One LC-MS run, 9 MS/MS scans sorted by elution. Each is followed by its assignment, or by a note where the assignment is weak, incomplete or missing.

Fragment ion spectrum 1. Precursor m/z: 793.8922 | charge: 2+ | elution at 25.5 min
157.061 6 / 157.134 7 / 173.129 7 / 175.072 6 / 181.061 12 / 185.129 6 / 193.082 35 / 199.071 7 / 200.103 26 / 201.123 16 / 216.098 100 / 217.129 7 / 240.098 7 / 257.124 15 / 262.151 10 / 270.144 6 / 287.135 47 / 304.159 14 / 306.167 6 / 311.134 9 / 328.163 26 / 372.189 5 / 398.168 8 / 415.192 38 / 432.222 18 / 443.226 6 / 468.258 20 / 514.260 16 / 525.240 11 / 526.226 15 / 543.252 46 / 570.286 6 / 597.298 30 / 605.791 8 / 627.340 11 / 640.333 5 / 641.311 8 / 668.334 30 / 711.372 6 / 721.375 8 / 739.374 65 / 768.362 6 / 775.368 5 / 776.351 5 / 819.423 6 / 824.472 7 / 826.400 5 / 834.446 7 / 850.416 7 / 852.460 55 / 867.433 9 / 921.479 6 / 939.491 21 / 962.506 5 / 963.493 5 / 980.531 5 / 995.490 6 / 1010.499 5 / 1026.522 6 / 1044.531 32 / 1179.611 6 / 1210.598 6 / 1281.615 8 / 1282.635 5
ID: SQAQQPQK(+114.04)EAALSS
Estimated probability: 0.99
Bonds covered: 10 of 13 | Species: Homo sapiens | Measured neutral mass: 1585.770 Da
Labelled peaks: internal-AL-28 at 157.134; internal-LS-28 at 173.129; y2-18 at 175.072; internal-AL at 185.129; y2 at 193.082; b2-17 at 199.071; internal-QA at 200.103; internal-LS at 201.123; b2 at 216.098; internal-QQ at 257.124; b3 at 287.135; y3 at 306.167; internal-QAQ at 328.163; internal-K(+114.04)E at 372.189; b4-17 at 398.168; b4 at 415.192; internal-K(+114.04)EA at 443.226; internal-PQK(+114.04) at 468.258; y9-17^2+ at 514.260; b5-18 at 525.240; b5-17 at 526.226; b5 at 543.252; b9^2+ at 570.286; internal-PQK(+114.04)E at 597.298; b10^2+ at 605.791; b11^2+ at 641.311; internal-PQK(+114.04)EA at 668.334; internal-PQK(+114.04)EAA at 739.374; b7 at 768.362; y7 at 819.423; b8 at 1010.499; y9-18 at 1026.522; y9 at 1044.531; b10 at 1210.598; b11 at 1281.615; y11-18 at 1282.635

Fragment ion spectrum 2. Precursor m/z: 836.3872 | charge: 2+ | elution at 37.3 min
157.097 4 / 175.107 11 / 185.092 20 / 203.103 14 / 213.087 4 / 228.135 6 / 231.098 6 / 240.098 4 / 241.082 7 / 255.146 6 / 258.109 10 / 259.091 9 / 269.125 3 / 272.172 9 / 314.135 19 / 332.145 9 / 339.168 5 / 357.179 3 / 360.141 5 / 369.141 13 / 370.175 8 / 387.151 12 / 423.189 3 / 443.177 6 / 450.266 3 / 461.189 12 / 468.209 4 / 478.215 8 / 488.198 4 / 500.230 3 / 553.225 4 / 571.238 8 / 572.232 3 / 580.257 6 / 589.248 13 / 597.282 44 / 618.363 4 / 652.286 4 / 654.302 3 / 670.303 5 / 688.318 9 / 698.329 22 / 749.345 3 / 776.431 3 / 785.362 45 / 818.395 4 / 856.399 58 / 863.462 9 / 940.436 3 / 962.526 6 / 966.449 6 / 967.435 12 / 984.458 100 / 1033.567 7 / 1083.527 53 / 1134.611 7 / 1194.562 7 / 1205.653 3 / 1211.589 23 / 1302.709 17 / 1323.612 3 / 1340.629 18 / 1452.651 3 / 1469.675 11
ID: TTEEQVQASTPC[+125.0477]PR
Estimated probability: 0.90
Species: Homo sapiens | Measured neutral mass: 1670.760 Da
Labelled peaks: a2 at 175.107; b2-18 at 185.092; b2 at 203.103; internal-TE-18 at 213.087; internal-QV at 228.135; internal-TE at 231.098; internal-EQ-18 at 240.098; internal-EE-18 at 241.082; y2-17 at 255.146; internal-EQ at 258.109; internal-EE at 259.091; y2 at 272.172; b3-18 at 314.135; b3 at 332.145; internal-EQV-18 at 339.168; internal-EQV at 357.179; internal-TEE at 360.141; internal-EEQ-18 at 369.141; internal-EEQ at 387.151; b4-18 at 443.177; b4 at 461.189; internal-TEEQ at 488.198; y3 at 500.230; b5-18 at 571.238; y4-17 at 580.257; b5 at 589.248; y4 at 597.282; b6-18 at 670.303; b6 at 688.318; y5 at 698.329; y6 at 785.362; y7 at 856.399; y8-18 at 966.449; y8-17 at 967.435; y8 at 984.458; y9 at 1083.527; y10-17 at 1194.562; y10 at 1211.589; y11-17 at 1323.612; y11 at 1340.629; y12-17 at 1452.651; y12 at 1469.675

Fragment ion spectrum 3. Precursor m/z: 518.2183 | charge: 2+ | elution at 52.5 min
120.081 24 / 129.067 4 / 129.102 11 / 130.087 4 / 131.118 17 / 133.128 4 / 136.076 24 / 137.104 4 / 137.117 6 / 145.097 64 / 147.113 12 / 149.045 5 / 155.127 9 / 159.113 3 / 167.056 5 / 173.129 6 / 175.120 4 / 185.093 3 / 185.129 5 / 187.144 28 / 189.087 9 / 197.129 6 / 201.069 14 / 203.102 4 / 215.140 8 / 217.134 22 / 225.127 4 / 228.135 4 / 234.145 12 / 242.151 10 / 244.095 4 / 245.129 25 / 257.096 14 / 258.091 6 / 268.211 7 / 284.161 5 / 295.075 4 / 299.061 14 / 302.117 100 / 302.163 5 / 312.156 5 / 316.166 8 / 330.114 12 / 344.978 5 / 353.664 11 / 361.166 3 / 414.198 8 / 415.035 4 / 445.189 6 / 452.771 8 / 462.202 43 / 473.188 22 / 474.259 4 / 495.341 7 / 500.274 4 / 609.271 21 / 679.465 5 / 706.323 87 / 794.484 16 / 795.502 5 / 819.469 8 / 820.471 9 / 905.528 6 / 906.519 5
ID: TC[+125.0477]PFC[+125.0477]SK
Estimated probability: 0.90
Species: Homo sapiens | Measured neutral mass: 1034.422 Da
Labelled peaks: imm F at 120.081; y1-18 at 129.102; y1-17 at 130.087; y1 at 147.113; y2 at 234.145; a2 at 302.117; b2 at 330.114; y5^2+ at 353.664; y3 at 462.202; internal-C[+125.0477]PF at 473.188; y4 at 609.271; y5 at 706.323

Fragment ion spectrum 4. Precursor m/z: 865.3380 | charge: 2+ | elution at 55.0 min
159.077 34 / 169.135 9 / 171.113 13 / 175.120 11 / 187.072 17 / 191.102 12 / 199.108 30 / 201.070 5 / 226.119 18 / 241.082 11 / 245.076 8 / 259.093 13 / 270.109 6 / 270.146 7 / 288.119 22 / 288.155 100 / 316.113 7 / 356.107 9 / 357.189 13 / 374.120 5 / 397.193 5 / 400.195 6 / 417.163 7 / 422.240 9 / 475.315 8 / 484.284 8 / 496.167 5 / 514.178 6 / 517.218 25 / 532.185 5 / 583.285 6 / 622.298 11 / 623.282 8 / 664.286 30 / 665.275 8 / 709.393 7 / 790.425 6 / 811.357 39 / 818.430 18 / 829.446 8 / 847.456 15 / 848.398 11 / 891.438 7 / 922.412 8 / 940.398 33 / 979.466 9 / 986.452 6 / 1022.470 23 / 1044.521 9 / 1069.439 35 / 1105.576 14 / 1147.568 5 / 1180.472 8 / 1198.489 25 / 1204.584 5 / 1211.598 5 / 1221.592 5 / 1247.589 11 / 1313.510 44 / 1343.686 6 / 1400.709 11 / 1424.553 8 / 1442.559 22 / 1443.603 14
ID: TGEEDEEEFFC[+125.0477]NR
Estimated probability: 0.90
Species: Homo sapiens | Measured neutral mass: 1728.661 Da
Labelled peaks: b2 at 159.077; y1 at 175.120; b3-18 at 270.109; b3 at 288.119; internal-GEE at 316.113; internal-EED-18 at 356.107; internal-EED at 374.120; b4 at 417.163; b5-18 at 514.178; y3 at 517.218; b5 at 532.185; y4 at 664.286; y5 at 811.357; y6 at 940.398; y7 at 1069.439; y8-18 at 1180.472; y8 at 1198.489; y9 at 1313.510; y10-18 at 1424.553; y10 at 1442.559

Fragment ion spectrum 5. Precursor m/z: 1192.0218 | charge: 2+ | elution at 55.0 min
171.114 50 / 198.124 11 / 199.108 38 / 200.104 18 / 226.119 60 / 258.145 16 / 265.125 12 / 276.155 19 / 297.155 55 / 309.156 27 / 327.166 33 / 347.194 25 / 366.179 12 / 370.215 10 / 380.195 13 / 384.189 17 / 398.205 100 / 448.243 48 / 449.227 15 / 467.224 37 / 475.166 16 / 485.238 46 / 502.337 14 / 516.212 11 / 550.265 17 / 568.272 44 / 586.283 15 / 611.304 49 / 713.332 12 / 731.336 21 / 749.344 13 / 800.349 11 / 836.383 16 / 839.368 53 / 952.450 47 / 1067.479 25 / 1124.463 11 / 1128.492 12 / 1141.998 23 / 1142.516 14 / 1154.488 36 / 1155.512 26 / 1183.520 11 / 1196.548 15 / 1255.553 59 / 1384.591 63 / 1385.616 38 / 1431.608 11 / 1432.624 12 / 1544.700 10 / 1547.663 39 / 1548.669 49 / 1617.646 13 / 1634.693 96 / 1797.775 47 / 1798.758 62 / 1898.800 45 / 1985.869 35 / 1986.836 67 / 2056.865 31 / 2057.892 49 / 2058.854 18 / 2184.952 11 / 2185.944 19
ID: TPQASTYSYETSDLC[+125.0477]YTAEK
Estimated probability: 0.90
Species: Homo sapiens | Measured neutral mass: 2382.029 Da
Labelled peaks: a2 at 171.114; internal-PQ-28 at 198.124; b2 at 199.108; internal-QA at 200.104; internal-PQ at 226.119; y2-18 at 258.145; y2 at 276.155; internal-PQA at 297.155; b3-18 at 309.156; b3 at 327.166; y3 at 347.194; b4-18 at 380.195; internal-PQAS at 384.189; b4 at 398.205; y4 at 448.243; b5-18 at 467.224; b5 at 485.238; b6-18 at 568.272; b6 at 586.283; y5 at 611.304; b7-18 at 731.336; b7 at 749.344; b8 at 836.383; y6 at 839.368; y7 at 952.450; y8 at 1067.479; b10 at 1128.492; y9 at 1154.488; parent-17^2+ at 1183.520; y10 at 1255.553; y11 at 1384.591; b13 at 1431.608; b14 at 1544.700; y12 at 1547.663; y12 iso1 at 1548.669; y13-17 at 1617.646; y13 at 1634.693; y14 at 1797.775; y15 at 1898.800; y16 at 1985.869; y17 at 2056.865; y18 at 2184.952; y18 iso1 at 2185.944

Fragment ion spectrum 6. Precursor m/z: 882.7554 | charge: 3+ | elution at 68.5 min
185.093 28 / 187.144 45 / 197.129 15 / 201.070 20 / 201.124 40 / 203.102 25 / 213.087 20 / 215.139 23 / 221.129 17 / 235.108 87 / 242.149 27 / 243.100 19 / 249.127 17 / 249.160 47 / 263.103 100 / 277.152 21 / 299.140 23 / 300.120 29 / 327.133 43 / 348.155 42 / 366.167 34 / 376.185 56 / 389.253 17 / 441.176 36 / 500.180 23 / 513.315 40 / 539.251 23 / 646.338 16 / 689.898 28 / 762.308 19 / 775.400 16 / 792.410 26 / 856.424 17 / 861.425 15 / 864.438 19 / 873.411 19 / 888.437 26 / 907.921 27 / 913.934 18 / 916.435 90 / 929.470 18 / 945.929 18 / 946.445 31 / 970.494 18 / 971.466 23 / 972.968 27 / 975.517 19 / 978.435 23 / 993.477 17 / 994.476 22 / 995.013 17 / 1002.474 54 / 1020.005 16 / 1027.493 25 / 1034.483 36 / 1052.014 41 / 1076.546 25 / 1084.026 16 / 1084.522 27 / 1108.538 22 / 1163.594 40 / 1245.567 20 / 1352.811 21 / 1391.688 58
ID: DFIYYLPDNNPMTSSLEQEKK(+114.04)
Estimated probability: 0.50
Other possibilities: DFIYYLPDNNPMTSSLEQEK(+114.04)K, 0.50
The fragments leave the site open.
Species: Homo sapiens | Measured neutral mass: 2645.244 Da
Labelled peaks, taking the likeliest candidate: a2 at 235.108; b2 at 263.103; internal-PDN at 327.133; b3 at 376.185; y2 at 389.253; internal-PDNN at 441.176; b4 at 539.251; y5 at 775.400; y15-17^2+ at 907.921; y15^2+ at 916.435; y16^2+ at 972.968; y7 at 975.517; b8 at 1027.493; y9 at 1163.594; y11 at 1391.688

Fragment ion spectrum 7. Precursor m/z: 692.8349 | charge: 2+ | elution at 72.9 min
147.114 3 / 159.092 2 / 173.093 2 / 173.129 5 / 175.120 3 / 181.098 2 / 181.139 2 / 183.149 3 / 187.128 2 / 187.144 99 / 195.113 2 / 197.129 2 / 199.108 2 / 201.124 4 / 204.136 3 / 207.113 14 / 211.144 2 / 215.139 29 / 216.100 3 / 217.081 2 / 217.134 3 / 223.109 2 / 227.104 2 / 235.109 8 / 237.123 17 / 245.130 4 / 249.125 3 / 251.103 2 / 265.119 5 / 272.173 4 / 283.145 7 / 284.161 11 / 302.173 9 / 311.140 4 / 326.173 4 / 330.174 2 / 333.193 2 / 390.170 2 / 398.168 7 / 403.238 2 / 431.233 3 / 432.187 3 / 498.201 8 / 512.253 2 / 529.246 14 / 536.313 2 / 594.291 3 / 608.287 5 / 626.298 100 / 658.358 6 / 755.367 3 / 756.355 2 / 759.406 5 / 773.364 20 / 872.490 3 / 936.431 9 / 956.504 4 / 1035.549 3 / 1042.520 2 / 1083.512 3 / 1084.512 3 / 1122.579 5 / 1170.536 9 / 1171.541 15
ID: TLSFYFPPC[+125.0477]GK
Estimated probability: 0.90
Species: Homo sapiens | Measured neutral mass: 1383.655 Da
Labelled peaks: y1 at 147.114; internal-LS-28 at 173.129; a2 at 187.144; internal-PP at 195.113; b2-18 at 197.129; internal-LS at 201.124; y2 at 204.136; internal-SF-28 at 207.113; b2 at 215.139; internal-FP-28 at 217.134; internal-SF at 235.109; internal-FP at 245.130; internal-FY-28 at 283.145; b3-18 at 284.161; b3 at 302.173; internal-FY at 311.140; b4-18 at 431.233; y3 at 432.187; y4 at 529.246; b5-18 at 594.291; y5 at 626.298; y6 at 773.364; y7 at 936.431; y8 at 1083.512; y8 iso1 at 1084.512; y9 at 1170.536

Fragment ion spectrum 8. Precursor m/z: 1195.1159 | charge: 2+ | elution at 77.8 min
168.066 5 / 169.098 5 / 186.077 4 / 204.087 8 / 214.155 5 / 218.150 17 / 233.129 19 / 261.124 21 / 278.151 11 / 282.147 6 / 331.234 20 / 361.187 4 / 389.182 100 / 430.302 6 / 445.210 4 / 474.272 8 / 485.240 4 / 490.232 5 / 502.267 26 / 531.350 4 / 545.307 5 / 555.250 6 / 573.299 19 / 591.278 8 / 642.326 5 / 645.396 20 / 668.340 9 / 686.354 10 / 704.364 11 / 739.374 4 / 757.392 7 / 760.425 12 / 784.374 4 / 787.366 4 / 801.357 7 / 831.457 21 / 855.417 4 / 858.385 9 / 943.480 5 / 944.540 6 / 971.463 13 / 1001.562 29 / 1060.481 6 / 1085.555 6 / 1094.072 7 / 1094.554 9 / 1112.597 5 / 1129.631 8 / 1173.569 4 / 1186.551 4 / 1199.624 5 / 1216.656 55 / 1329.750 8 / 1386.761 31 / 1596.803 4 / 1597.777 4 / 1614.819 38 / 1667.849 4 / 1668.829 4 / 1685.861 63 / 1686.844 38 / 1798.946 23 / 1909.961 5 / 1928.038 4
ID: TTPYQIAC[+125.0477]GISQGLADNTVIAK
Estimated probability: 0.90
Species: Homo sapiens | Measured neutral mass: 2388.217 Da
Labelled peaks: y2 at 218.150; internal-PY-28 at 233.129; internal-PY at 261.124; b3-18 at 282.147; y3 at 331.234; internal-PYQ at 389.182; y4 at 430.302; b4-18 at 445.210; internal-TPYQ at 490.232; internal-PYQI at 502.267; y5 at 531.350; b5 at 591.278; y6 at 645.396; b6-18 at 686.354; b6 at 704.364; b7-18 at 757.392; y7 at 760.425; internal-PYQIAC[+125.0477] at 801.357; y8 at 831.457; y9 at 944.540; y10 at 1001.562; b9 at 1060.481; y20-17^2+ at 1085.555; y20^2+ at 1094.072; y11-17 at 1112.597; y11 at 1129.631; b10 at 1173.569; y12-17 at 1199.624; y12 at 1216.656; y13 at 1329.750; y14 at 1386.761; y15-18 at 1596.803; y15-17 at 1597.777; y15 at 1614.819; y16-18 at 1667.849; y16-17 at 1668.829; y16 at 1685.861; y17 at 1798.946; y18-17 at 1909.961

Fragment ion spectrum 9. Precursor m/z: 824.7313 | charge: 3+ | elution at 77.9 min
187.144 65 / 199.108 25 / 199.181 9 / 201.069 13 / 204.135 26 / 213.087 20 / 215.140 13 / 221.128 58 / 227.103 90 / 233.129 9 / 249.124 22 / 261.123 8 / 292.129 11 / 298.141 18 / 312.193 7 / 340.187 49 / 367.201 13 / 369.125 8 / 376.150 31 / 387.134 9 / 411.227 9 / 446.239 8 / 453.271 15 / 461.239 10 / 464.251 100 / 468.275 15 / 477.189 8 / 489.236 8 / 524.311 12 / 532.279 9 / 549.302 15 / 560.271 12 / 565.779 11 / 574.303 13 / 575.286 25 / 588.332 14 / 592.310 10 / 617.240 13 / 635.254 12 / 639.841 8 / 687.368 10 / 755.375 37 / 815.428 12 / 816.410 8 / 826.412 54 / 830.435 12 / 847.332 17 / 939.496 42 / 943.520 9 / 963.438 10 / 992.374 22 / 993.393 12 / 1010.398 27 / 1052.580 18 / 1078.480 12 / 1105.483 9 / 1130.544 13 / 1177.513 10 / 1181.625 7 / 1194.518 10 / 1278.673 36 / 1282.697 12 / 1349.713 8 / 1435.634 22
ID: TFC[+125.0477]GTPDYIAPEIIAYQPYGK
Estimated probability: 0.90
Measured neutral mass: 2471.172 Da
Labelled peaks: internal-TP at 199.108; y2 at 204.135; internal-PD at 213.087; a2 at 221.128; internal-PE at 227.103; internal-PY-28 at 233.129; b2 at 249.124; internal-PY at 261.123; internal-YQ at 292.129; internal-APE at 298.141; internal-PEI at 340.187; y3 at 367.201; internal-C[+125.0477]GT-18 at 369.125; internal-PDY at 376.150; internal-C[+125.0477]GT at 387.134; internal-IAPE at 411.227; y4-18 at 446.239; internal-PEII at 453.271; y4 at 464.251; internal-PDYI at 489.236; internal-PEIIA at 524.311; internal-PDYIA at 560.271; y5-17 at 575.286; y5 at 592.310; b5-18 at 617.240; b5 at 635.254; y11^2+ at 639.841; internal-PEIIAY at 687.368; y6 at 755.375; y7 at 826.412; b7 at 847.332; y8 at 939.496; b8 at 1010.398; y9 at 1052.580; y10 at 1181.625; b10 at 1194.518; y11 at 1278.673; y12 at 1349.713

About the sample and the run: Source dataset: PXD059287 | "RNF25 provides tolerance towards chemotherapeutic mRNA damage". The specimen is from Homo sapiens. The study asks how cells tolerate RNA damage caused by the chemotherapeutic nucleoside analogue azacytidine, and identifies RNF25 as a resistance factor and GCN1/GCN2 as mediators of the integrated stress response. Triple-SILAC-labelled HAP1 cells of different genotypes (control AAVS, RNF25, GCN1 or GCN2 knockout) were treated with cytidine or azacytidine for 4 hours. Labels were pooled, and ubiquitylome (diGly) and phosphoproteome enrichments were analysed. Experimental condition: strain: HAP1; material: cells; dose: 5 µM; time: 4 hours; extract: diGly (ubiquitin remnant) peptide enrichment. Proteins were subjected to digestion with trypsin. The instrument in this experiment was Q Exactive Plus; ions were fragmented by HCD.